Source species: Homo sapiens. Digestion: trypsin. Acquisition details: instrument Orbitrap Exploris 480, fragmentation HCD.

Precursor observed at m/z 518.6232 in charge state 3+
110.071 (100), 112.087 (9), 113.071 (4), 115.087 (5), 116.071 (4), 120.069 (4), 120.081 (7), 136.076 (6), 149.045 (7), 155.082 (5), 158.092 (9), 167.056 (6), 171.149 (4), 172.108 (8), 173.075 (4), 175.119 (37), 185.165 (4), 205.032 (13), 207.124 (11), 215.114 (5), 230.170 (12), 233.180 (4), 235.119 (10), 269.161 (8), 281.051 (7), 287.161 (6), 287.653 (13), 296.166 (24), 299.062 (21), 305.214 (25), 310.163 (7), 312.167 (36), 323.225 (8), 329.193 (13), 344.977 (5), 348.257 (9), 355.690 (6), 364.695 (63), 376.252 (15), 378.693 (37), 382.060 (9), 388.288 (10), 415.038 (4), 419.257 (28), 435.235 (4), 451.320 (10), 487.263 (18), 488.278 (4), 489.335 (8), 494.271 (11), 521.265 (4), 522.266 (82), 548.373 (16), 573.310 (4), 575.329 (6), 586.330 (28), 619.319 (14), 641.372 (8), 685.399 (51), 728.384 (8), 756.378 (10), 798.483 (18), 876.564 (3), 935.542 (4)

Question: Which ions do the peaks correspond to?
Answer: y1 = 175.119 | y3 = 329.193 | y5 = 487.263 | y6 = 586.330 | y7 = 685.399 | y8 = 798.483 | y9 = 935.542 | b1 = 419.257 | b2 = 522.266 | b3 = 619.319 | b4 = 756.378 | b4^2+ = 378.693 | b5^2+ = 435.235 | y1-NH3 = 158.092 | y2-NH3 = 215.114 | y3-NH3 = 312.167 | a2 = 494.271 | a4 = 728.384 | int PG = 155.082 | int PH-CO = 207.124 | int PH = 235.119 | imm. H = 110.071 | imm. R-NH3 = 112.087 | cleaved tag = 305.214

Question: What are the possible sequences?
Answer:
1. [TMTpro]-NCPHIVVGTPGR (prob. 99%)

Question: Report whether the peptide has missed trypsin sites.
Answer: Zero.

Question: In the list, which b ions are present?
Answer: b1, b2, b3, b4 and b5.